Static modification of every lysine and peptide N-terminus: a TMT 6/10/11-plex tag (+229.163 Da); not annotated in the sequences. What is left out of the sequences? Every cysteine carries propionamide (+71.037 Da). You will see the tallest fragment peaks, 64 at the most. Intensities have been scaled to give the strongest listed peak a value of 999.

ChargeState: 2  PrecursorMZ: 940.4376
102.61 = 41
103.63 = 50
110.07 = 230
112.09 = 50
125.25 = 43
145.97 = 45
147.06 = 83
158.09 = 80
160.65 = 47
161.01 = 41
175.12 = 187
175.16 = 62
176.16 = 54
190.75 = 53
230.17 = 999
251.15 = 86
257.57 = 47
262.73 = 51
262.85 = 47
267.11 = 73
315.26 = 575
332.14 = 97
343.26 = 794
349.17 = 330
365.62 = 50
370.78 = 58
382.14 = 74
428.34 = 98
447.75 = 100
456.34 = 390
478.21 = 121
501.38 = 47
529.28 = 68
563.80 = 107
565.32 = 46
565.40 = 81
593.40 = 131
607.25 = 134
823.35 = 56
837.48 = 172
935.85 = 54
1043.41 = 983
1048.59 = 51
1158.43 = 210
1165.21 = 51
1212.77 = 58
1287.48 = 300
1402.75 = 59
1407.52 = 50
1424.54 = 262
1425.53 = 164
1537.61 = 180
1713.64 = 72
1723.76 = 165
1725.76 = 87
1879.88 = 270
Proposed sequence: IIHEDGYSEEECR (confidence 0.99)
PTMs: only the fixed ones
Elemental formula: C76[13C]4H123N20[15N]O29S
Theoretical neutral mass: 1878.8621 Da
Matched intensity: 77%
From protein: Guanine nucleotide-binding protein G(i) subunit alpha-2 (Gnai2, P08752)
Residues: 55-67
Measured neutral mass: 1878.861 Da
Order not fixed by the main ion series: S8-E9
Interpreted peaks:
175.12 → y1
349.17 → y2
478.21 → y3
607.25 → y4
1043.41 → y8
1158.43 → y9
1287.48 → y10
1424.54 → y11
343.26 → b1
456.34 → b2
593.40 → b3
837.48 → b5
447.75 → b6^2
529.28 → b7^2
158.09 → y1-NH3
332.14 → y2-NH3
1407.52 → y11-NH3
563.80 → b8-H2O^2
315.26 → a1
428.34 → a2
1879.88 → precursor
251.15 → int. IH
382.14 → int. HED
110.07 → H immonium
112.09 → R-NH3 immonium
230.17 → tag ion

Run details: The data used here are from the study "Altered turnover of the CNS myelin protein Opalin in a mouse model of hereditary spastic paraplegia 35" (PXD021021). The sample was prepared from Mus musculus. Myelin purified from brain by sucrose gradient; acetone precipitation, DTT reduction, acrylamide alkylation, trypsin digestion, TMTsixplex labelling, OFFGEL fractionation (12 fractions), StageTip desalting; Easy-nLC C18 60 min gradient, Orbitrap Velos HCD top10. Sample conditions: material: brain myelin; mixed conditions: wild type and FA2H knockout at 6, 13 and 17 months. Protein cleavage by trypsin. Mass spectrometer: LTQ Orbitrap Velos. Charge deconvolution was applied to those fragments whose charge was readable.